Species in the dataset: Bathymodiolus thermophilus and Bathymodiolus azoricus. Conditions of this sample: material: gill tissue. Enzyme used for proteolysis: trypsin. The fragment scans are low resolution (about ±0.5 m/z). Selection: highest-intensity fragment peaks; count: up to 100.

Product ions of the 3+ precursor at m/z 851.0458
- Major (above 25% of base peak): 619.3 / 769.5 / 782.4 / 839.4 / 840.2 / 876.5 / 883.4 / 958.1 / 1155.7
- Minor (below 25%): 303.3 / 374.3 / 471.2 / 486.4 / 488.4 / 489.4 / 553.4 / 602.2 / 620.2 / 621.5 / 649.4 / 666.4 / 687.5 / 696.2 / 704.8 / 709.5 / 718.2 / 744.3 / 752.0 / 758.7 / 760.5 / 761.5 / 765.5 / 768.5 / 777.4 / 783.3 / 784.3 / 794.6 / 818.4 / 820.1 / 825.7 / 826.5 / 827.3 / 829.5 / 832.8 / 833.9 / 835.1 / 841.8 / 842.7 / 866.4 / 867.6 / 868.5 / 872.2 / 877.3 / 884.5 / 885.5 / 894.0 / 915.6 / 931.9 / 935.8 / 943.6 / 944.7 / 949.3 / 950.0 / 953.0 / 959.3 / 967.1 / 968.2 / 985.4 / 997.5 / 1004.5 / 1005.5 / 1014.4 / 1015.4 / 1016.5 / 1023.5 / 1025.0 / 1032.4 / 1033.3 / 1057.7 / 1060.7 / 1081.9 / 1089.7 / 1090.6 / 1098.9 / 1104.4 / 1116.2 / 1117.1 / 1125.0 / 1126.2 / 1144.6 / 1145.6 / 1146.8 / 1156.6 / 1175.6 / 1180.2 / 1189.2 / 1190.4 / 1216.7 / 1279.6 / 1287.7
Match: QLNFYKPADDSEEMTYMNAQR (very strong)
Calculated mass: 2550.1155 Da
Precursor error: +0.0 ppm
Intensity explained: 45%
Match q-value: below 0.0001
Precursor neutral mass: 2550.116 Da
Marked peaks: y2 (303.3), y3 (374.3), y4-NH3 (471.2), y4 (488.4), y4 M+1 (489.4), y5-NH3 (602.2), y5 (619.3), y5 M+1 (620.2), b5-NH3 (649.4), b5 (666.4), b12 2+ (704.8), b13-H2O 2+ (760.5), b13 2+ (769.5), b6-NH3 (777.4), y6 (782.4), y6 M+1 (783.3), b6 (794.6), b14 2+ (835.1), y7-NH3 (866.4), b15-H2O 2+ (876.5), y7 (883.4), y7 M+1 (884.5), b16-H2O 2+ (958.1), b16 2+ (967.1), y8-NH3 (997.5), y8 (1014.4), y8 M+1 (1015.4), y17 2+ (1025.0), b17 2+ (1032.4), b19-H2O 2+ (1116.2), b19 2+ (1125.0), y19 2+ (1155.7), b20-H2O 2+ (1180.2), b20 2+ (1189.2), b11 (1279.6)